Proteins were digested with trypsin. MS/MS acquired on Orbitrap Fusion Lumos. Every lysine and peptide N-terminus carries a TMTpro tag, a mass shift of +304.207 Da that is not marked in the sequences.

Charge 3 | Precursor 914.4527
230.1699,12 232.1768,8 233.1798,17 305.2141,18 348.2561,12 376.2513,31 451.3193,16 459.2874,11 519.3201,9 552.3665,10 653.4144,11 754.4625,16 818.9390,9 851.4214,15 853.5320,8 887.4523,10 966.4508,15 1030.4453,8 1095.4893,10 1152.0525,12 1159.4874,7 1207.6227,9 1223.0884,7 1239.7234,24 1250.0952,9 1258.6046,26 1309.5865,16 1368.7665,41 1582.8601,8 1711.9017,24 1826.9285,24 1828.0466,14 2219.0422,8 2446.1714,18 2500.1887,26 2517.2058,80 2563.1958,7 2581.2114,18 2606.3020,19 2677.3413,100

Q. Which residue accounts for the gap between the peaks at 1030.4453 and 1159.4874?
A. Spacing 129.0421 -> glutamate (E), residue mass 129.0426.

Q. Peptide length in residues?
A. Peptide length = 18 residues.

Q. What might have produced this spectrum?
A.
  AM(+15.99)NYDDEVDETREVTTTK [99%]

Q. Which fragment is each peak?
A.
  305.2141 tag ion
  348.2561 a1
  376.2513 b1
  451.3193 y1
  459.2874 b2-CH4SO
  552.3665 y2
  653.4144 y3
  754.4625 y4
  851.4214 b5-CH4SO
  853.5320 y5
  966.4508 b6-CH4SO
  1030.4453 b6
  1095.4893 b16 2+
  1159.4874 b7
  1239.7234 y8
  1309.5865 b9-CH4SO
  1368.7665 y9
  1582.8601 y11
  1711.9017 y12
  1826.9285 y13
  2219.0422 y16

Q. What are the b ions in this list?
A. b1, b6, b7 and b16.

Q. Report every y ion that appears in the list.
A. y1, y2, y3, y4, y5, y8, y9, y11, y12, y13 and y16.

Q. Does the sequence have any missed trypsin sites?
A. Number missed: 1, directly after R12.